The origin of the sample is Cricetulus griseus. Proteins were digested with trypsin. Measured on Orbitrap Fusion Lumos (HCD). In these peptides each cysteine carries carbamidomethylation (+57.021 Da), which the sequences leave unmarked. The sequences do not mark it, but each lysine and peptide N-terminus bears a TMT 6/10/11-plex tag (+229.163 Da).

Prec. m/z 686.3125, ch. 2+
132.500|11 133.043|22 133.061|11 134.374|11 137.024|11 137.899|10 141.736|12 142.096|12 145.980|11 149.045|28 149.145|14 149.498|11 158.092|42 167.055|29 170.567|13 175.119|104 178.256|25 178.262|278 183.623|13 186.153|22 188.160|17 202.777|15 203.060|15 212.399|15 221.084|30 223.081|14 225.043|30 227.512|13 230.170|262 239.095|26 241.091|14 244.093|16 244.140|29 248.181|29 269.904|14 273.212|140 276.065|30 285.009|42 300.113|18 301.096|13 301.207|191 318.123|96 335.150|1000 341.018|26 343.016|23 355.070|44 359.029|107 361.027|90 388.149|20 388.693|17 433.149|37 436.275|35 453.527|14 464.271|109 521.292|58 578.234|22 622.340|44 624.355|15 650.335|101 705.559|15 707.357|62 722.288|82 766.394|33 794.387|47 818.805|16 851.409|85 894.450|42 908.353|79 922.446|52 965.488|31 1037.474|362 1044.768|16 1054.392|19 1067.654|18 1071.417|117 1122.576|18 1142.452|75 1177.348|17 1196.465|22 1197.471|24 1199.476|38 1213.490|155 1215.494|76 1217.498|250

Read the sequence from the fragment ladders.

Neutral precursor mass: 1370.610 Da, from m/z 686.3125 at charge 2+.

Starting from water plus a proton (19.018), the y series reads from the C-terminus:
y1 175.119: +156.101 = R
y2 335.150: +160.031 = C(+57.02)
y? 578.234: +243.084 = a gap (could be D + Q, or E + N, or G + W, in either order)
y? 722.288: +144.054 = a gap (could be G + S, in either order)
y? 908.353: +186.065 = a gap (could be W, or A + D, or E + G, in either order)
y? 1071.417: +163.064 = Y
Mass difference, last y ion to MH+: 300.20 = A with the terminal +229.16

The b series goes from the N-terminus, and its starting value is a proton (1.007):
b1 301.207: +300.200 = A with the terminal +229.16
b2 464.271: +163.064 = Y
b3 521.292: +57.021 = G
b4 650.335: +129.043 = E
b5 707.357: +57.022 = G
b6 794.387: +87.030 = S
b7 851.409: +57.022 = G
b8 922.446: +71.037 = A
b9 1037.474: +115.028 = D
From the end of the b ladder to the whole peptide (MH+, less water): 316.13 = a gap (could be C(+57.02) + R, in either order)

Peptide matched to the spectrum: AYGEGSGADCR, computed mass 1370.609 Da.

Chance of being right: 0.99
Identified fragments:
- 175.119: y1 +R
- 335.150: y2 +C
- 578.234: y5 +GAD
- 722.288: y7 +GS
- 908.353: y9 +GE
- 1071.417: y10 +Y
- 301.207: b1 +A
- 464.271: b2 +Y
- 521.292: b3 +G
- 650.335: b4 +E
- 707.357: b5 +G
- 794.387: b6 +S
- 851.409: b7 +G
- 922.446: b8 +A
- 1037.474: b9 +D
- 158.092: y1-NH3
- 318.123: y2-NH3
- 433.149: y3-NH3
- 1054.392: y10-NH3
- 273.212: a1
- 436.275: a2
- 622.340: a4
- 766.394: a6
- 894.450: a8
- 244.093: int. GEG
- 276.065: int. DC
- 133.043: imm. C(cam)
- 230.170: whole tag